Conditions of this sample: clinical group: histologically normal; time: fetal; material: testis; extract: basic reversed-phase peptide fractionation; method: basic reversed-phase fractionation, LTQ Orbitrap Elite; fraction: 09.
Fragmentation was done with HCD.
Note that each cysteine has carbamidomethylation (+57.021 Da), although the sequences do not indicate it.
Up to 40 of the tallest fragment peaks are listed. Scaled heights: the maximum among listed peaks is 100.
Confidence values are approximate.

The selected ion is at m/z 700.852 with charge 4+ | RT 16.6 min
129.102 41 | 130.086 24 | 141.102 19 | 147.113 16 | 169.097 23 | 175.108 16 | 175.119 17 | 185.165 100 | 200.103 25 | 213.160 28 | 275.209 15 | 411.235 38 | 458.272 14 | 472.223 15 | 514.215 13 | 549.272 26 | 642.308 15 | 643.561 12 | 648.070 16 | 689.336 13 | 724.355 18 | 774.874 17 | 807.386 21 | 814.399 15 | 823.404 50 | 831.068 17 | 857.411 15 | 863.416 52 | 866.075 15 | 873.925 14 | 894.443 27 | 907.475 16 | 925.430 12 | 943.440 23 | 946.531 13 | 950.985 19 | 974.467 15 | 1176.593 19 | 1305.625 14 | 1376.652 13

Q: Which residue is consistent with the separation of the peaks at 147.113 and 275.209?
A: Here the gap is 128.096, a match for lysine (K) with its residue mass of 128.095.

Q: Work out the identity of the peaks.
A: 185.165 a2, 863.416 y24^3, 823.404 y15^2, 129.102 y1-18, 213.160 b2, 549.272 y15^3, 130.086 y1-17, 169.097 internal PA, 807.386 y22^3, 141.102 internal PA-28, 1176.593 y10, 724.355 y13^2, 831.068 y23^3, 774.874 y14^2, 147.113 y1, 275.209 y2, 642.308 internal PASEEK, 814.399 y15-18^2, 873.925 y16^2, 1305.625 y11, 946.531 y8, 514.215 internal PASEE

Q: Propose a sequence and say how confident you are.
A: VIPASEEKAETPTAAEDDNEGDKKKK [near certain, 99%]

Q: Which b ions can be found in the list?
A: b2.

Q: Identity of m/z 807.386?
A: It is y22^3 at m/z 807.386: the last 22 residues (SEEKAETPTAAEDDNEGDKKKK), charge 3+.

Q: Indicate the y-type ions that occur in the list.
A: y1, y2, y8, y10, y11, y13, y14, y15, y16, y22, y23 and y24.

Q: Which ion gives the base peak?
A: m/z 185.165 is a2: the first 2 residues (VI), charge 1+, minus CO.